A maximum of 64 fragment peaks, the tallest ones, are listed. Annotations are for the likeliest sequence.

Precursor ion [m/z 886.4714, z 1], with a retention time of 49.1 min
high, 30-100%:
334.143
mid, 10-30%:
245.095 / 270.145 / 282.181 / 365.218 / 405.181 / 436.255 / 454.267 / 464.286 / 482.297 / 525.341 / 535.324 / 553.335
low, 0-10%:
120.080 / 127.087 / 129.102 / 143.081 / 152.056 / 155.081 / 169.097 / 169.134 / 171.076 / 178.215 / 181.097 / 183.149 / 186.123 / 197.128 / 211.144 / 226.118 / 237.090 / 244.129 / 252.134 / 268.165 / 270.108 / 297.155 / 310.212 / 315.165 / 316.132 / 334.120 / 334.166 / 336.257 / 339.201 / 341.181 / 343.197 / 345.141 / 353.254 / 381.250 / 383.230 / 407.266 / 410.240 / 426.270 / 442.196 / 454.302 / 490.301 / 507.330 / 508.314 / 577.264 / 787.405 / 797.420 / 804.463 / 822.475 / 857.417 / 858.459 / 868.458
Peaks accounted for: int AP at 169.10 | a2 at 169.13 | int PL-CO at 183.15 | b2 at 197.13 | int PL at 211.14 | int ATA-H2O at 226.12 | y2 at 237.09 | int ATA at 244.13 | int PM[+15.9949] at 245.10 | y3-CH4SO at 270.15 | int PLA at 282.18 | b3 at 310.21 | y3-H2O at 316.13 | y3 at 334.14 | y4-CH4SO at 341.18 | a4 at 353.25 | b4 at 381.25 | int PLAT at 383.23 | y4 at 405.18 | int PLATA at 454.27 | a5 at 454.30 | b5-H2O at 464.29 | b5 at 482.30 | a6 at 525.34 | b6-H2O at 535.32 | b6 at 553.34 | y6 at 577.26 | y8 at 787.41 | b8 at 797.42 | p-CH4SO at 822.48 | p-H2O at 868.46
Shortlist:
- VPLATAPM[+15.9949]A - confident, 99%
Chemical formula: C39H67N9O12S
Error: +1.3 ppm
Share of listed intensity explained: 70%
Taxon: Homo sapiens

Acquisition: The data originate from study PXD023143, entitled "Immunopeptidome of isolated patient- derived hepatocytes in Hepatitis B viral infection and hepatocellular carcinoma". Species of origin: Homo sapiens. Sample conditions: extract: HLA-I bound peptides (immunoprecipitation). These are peptides measured without any protease digest. Data were collected with HCD fragmentation on Orbitrap Fusion Lumos.